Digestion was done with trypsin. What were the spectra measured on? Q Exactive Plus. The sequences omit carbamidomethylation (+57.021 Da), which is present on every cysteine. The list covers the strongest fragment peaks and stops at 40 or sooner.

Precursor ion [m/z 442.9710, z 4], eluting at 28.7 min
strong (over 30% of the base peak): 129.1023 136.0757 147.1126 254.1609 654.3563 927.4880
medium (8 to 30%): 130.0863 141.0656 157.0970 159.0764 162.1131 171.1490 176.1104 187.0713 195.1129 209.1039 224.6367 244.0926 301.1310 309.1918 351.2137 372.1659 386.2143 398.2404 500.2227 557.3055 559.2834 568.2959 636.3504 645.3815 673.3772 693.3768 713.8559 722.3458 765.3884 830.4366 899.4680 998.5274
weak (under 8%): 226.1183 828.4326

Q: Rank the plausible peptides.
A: VGGEGAYHAPHGSTTSLK
Probability correct: 99%

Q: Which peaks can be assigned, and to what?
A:
m/z 147.1126: y1
m/z 636.3504: y6
m/z 693.3768: y7
m/z 830.4366: y8
m/z 927.4880: y9
m/z 998.5274: y10
m/z 568.2959: y11++
m/z 713.8559: y14++
m/z 157.0970: b2
m/z 130.0863: y1-NH3
m/z 129.1023: a2
m/z 244.0926: internal GGE
m/z 372.1659: internal AYH
m/z 136.0757: Y immonium

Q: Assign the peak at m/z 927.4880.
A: m/z 927.4880 is labelled y9, which refers to the last 9 residues (PHGSTTSLK), charge 1+.